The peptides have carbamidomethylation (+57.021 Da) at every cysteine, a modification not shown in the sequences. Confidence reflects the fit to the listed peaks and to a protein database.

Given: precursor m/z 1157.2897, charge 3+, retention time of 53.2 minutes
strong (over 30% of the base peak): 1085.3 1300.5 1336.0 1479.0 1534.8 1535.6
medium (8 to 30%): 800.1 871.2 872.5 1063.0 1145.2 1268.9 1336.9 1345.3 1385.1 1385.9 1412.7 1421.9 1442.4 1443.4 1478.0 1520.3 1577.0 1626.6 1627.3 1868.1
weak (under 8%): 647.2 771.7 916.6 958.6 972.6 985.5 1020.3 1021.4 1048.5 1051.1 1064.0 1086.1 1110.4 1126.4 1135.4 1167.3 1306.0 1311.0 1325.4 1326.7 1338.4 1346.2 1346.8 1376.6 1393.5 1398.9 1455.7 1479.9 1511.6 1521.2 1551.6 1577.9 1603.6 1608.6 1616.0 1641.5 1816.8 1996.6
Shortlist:
- TDGKLADVAPTMLDLLNVEKPAEMTGESLIVKA (0.90)
Matched intensity: 57%
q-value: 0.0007
Protein match: 2,3-bisphosphoglycerate-independent phosphoglycerate mutase (gpmI, A0A2T5IN72)
Position in protein: 478-510
Species: Trichococcus patagoniensis
Order not fixed by the main ion series: T1-D2, G3-K4, P10-M12, L13-D14, L15-E19, P21-L29, K32-A33
Peak annotations: b8 = 800.1, b9 = 871.2, y19^2+ = 1021.4, b20^2+ = 1063.0, y31^3+ = 1085.3, y21-H2O^2+ = 1126.4, y21^2+ = 1135.4, y24^2+ = 1300.5, y25^2+ = 1336.0, y13 = 1345.3, y13 isotope = 1346.2, y26^2+ = 1385.1, y27^2+ = 1442.4, y28^2+ = 1478.0, b29-H2O^2+ = 1511.6, b29^2+ = 1520.3, y29^2+ = 1534.8, b30^2+ = 1577.0, b31^2+ = 1626.6, y31^2+ = 1627.3, b19 = 1996.6

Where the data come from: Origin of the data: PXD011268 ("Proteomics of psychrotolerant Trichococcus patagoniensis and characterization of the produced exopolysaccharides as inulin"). Species sampled: Trichococcus patagoniensis. The sample: strain: DSM 18806T; material: cells; treatment: growth at 30 °C; extract: French press lysate, in-gel tryptic digest; fraction: gel slice b. Enzyme: trypsin. Instrument used: LTQ Orbitrap. Fragmentation used: CID. Fragment masses are of low resolution, good to about 0.5 m/z.